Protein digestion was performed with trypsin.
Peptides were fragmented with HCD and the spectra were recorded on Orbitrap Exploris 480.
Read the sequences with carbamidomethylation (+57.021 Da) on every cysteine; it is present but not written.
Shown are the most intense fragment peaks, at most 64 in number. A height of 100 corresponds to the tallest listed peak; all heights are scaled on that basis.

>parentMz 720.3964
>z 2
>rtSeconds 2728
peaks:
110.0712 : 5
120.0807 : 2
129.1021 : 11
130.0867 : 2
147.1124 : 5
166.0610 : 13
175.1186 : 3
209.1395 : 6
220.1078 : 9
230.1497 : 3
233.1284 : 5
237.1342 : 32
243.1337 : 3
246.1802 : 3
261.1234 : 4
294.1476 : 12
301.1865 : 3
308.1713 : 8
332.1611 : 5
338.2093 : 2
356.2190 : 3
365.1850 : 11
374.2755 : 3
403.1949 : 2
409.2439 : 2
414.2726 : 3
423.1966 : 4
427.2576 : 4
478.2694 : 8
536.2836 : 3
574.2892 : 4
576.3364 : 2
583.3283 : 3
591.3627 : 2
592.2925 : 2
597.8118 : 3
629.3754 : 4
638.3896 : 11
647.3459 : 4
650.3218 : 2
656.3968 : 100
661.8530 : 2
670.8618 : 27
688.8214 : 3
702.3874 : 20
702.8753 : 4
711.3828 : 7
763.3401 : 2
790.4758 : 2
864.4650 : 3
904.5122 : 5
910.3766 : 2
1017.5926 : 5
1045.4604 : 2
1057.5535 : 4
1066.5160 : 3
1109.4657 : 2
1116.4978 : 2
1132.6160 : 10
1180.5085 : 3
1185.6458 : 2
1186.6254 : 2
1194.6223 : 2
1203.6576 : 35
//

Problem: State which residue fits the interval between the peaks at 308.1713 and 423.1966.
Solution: For a gap of 115.0253, the match is aspartate (D), with residue mass 115.0269.

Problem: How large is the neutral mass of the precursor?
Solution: 1438.778 Da, calculated as (m/z − 1.00728) × 2.

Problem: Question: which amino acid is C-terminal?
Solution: It is lysine (K).

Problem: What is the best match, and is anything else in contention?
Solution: VHADLNTLSDKVK
Assignment confidence: firm, 99%

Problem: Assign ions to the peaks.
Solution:
Imm-H	110.0712
y1-H2O	129.1021
y1-NH3	130.0867
y1	147.1124
a2	209.1395
b2	237.1342
y2	246.1802
b3	308.1713
y3	374.2755
b4	423.1966
b5	536.2836
y5	576.3364
b11²⁺	597.8118
b12²⁺	647.3459
b6	650.3218
y12-H2O²⁺	661.8530
y12²⁺	670.8618
prec-H2O²⁺	711.3828
y7	790.4758
b8	864.4650
y8	904.5122
y9	1017.5926
b10	1066.5160
y10	1132.6160
y11-H2O	1185.6458
y11-NH3	1186.6254
b11	1194.6223
y11	1203.6576

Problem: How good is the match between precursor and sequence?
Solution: Computed m/z 720.3963, giving +0.2 ppm error.

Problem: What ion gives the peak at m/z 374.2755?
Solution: The peak at m/z 374.2755 is y3: the last 3 residues (KVK), charge 1+.

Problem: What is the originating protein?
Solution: Universal stress protein UspE (BILFYP9_02972, A0A6N2VXF6, Bacteroides intestinalis), residues 153 to 165 (other genes whose proteins hold it: 3).

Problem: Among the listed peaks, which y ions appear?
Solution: y1, y2, y3, y5, y7, y8, y9, y10, y11 and y12.